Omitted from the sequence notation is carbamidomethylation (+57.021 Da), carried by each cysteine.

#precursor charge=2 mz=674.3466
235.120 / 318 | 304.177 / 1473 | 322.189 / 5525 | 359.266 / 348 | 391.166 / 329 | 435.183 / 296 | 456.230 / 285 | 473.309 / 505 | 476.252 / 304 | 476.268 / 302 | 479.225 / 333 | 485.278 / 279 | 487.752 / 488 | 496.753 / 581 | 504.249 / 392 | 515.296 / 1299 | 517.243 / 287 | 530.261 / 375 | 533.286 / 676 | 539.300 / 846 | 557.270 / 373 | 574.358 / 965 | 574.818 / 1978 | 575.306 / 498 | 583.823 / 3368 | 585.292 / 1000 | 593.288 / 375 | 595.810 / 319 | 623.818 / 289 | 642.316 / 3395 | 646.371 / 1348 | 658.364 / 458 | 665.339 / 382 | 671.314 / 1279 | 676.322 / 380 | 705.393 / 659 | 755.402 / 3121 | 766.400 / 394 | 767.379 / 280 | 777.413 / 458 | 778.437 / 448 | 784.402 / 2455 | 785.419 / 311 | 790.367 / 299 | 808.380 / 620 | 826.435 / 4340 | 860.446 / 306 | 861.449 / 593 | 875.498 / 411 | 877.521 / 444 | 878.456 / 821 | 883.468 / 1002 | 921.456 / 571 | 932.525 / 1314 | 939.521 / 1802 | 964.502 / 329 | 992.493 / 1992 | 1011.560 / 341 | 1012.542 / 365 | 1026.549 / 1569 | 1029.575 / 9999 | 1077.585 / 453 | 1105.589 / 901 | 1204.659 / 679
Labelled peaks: 391.166 (b(4)-H2O) | 504.249 (b(5)-H2O) | 585.292 (y(4)) | 593.288 (b(6)) | 623.818 (y(11)++) | 642.316 (y(5)) | 665.339 (parent-H2O++) | 755.402 (y(6)) | 826.435 (y(7)) | 939.521 (y(8)) | 1026.549 (y(9))
Candidate: TGYSLALGCLHR (0.99)
Modified residues: only the fixed ones; Calculated mass: 1346.6765 Da; Error: +1.6 ppm; Intensity explained: 25%; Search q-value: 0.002; Precursor neutral mass: 1346.679 Da; Order taken from the database: G2-Y3, C9-R12

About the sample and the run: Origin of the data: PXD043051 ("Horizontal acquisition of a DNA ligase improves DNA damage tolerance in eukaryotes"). Biological source: Adineta vaga. Experimental condition: material: whole animal soluble protein extract. Proteins were subjected to digestion with trypsin. Instrument: timsTOF Pro.